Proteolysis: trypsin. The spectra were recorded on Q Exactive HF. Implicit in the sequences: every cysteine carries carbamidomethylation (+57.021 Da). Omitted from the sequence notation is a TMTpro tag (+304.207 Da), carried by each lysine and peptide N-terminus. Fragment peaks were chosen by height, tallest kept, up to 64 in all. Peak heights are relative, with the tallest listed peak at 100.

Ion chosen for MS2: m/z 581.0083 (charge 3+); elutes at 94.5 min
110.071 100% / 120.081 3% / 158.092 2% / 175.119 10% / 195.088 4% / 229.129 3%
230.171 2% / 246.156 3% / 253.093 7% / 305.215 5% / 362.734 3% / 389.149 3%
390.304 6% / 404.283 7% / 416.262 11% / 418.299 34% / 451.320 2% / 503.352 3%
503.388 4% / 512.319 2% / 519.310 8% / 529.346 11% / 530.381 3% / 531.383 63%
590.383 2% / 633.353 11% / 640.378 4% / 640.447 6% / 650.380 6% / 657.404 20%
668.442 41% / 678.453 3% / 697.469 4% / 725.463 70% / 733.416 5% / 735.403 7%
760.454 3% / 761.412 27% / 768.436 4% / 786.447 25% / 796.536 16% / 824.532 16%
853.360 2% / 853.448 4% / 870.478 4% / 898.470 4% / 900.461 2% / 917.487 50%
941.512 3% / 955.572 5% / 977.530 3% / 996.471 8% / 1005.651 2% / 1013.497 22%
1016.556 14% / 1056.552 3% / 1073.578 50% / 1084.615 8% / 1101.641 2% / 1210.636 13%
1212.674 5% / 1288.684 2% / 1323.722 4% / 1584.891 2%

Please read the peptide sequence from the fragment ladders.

Converting the precursor at m/z 581.0083 (3+) to neutral mass gives 1740.003 Da.

The y series is read from the C-terminus and starts from water plus a proton (19.018):
y1 175.119: +156.101 = R
y2 246.156: +71.037 = A
y4 416.262: +170.106 = a gap that fits A + V, or G + L/I (order open)
y5 529.346: +113.084 = L/I
y6 657.404: +128.058 = Q
y7 786.447: +129.043 = E
y8 917.487: +131.040 = M
y9 1016.556: +99.069 = V
y10 1073.578: +57.022 = G
y11 1210.636: +137.058 = H
y12 1323.722: +113.086 = L/I
What remains between the final y ion and the whole peptide (MH+)? 417.29 = L/I with the terminal +304.21

Series: b; read from: N-terminus; start: a proton (1.007):
b1 418.299: +417.292 = L/I with the terminal +304.21
b2 531.383: +113.084 = L/I
b3 668.442: +137.059 = H
b4 725.463: +57.021 = G
b5 824.532: +99.069 = V
b6 955.572: +131.040 = M
b7 1084.615: +129.043 = E
b8 1212.674: +128.059 = Q

Combined: LLHGVMEQL(170.106 Da)AR. These steps give only the mass of each gap. Each L may be isoleucine.

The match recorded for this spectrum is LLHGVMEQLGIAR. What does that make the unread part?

GI weighs 170.106, for the gap of 170.106.
Whole peptide: calculated 1740.004 Da, measured 1740.003.

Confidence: secure
Ions assigned:
  110.071 H immonium
  158.092 y1-NH3
  175.119 y1
  195.088 HG internal
  229.129 y2-NH3
  246.156 y2
  305.215 intact tag
  389.149 MEQ internal
  390.304 a1
  416.262 y4
  418.299 b1
  503.388 a2
  512.319 y5-NH3
  529.346 y5
  531.383 b2
  640.378 y6-NH3
  640.447 a3
  657.404 y6
  668.442 b3
  697.469 a4
  725.463 b4
  768.436 y7-H2O
  786.447 y7
  796.536 a5
  824.532 b5
  900.461 y8-NH3
  917.487 y8
  955.572 b6
  1016.556 y9
  1056.552 y10-NH3
  1073.578 y10
  1084.615 b7
  1210.636 y11
  1212.674 b8
  1323.722 y12